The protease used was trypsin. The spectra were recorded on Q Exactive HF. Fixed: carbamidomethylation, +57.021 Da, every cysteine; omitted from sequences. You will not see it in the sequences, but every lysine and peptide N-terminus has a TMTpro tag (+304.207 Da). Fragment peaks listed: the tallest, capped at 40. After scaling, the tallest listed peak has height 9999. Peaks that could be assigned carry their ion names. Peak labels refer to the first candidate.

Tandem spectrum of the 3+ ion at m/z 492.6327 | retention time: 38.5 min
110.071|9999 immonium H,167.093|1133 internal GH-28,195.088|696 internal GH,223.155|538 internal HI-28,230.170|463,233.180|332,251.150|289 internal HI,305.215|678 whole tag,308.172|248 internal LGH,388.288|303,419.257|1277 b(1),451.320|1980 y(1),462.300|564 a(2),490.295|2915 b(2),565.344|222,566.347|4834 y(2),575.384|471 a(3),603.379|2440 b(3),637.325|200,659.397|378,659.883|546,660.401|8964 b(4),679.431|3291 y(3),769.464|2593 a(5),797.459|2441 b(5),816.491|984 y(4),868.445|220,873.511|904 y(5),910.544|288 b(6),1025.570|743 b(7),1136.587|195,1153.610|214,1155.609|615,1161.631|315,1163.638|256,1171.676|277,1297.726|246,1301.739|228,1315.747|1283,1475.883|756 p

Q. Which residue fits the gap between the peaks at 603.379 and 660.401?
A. The observed gap, 57.022, agrees with the residue mass of glycine (G), 57.021.

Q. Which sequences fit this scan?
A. NALGHIDK 0.99

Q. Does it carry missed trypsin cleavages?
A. There are none.